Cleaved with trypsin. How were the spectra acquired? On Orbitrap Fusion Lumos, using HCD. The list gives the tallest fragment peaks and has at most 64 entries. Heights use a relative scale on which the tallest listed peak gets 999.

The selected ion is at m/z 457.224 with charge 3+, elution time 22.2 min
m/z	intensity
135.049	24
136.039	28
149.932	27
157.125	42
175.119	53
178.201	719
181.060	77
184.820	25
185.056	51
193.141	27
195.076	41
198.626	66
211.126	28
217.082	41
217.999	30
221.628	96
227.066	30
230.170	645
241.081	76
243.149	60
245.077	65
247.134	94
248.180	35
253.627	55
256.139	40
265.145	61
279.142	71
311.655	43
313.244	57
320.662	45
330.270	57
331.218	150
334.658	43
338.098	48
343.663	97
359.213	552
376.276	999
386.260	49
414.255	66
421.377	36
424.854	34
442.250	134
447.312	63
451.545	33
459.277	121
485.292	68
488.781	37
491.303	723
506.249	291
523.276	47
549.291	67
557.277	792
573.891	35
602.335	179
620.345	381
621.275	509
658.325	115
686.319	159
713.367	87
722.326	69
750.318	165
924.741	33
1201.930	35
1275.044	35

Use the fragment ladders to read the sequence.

The precursor, m/z 457.224 with charge state 3+, has neutral mass 1368.650 Da.

The y-ion series, read from the C-terminus, with a start of 19.018 (water plus a proton):
y1 376.276: +357.258 = K(+229.16)
y2 491.303: +115.027 = D
y3 620.345: +129.042 = E
Difference between MH+ and the last y ion: 749.31 = residues not identified by this step

b fragments, read from the N-terminus, starting with one proton (1.007):
b1 359.213: +358.206 = E with the terminal +229.16
b2 506.249: +147.036 = M(+15.99)
b3 621.275: +115.026 = D
b4 750.318: +129.043 = E
Remaining mass between the last b ion and MH+ - H2O: 601.33 = residues not identified by this step

Calculated mass 1368.648 Da; matched peptide [TMT6plex]-EM[Oxidation]DEEDK[TMT6plex].

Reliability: near certain
Matched peaks:
217.082	DE-CO internal
227.066	DE-H2O internal
230.170	intact tag
245.077	DE internal
331.218	a1+
359.213	b1+
376.276	y1+
442.250	b2-CH4SO+
451.545	parent-NH3+++
491.303	y2+
506.249	b2+
557.277	b3-CH4SO+
602.335	y3-H2O+
620.345	y3+
621.275	b3+
686.319	b4-CH4SO+
722.326	a4+
750.318	b4+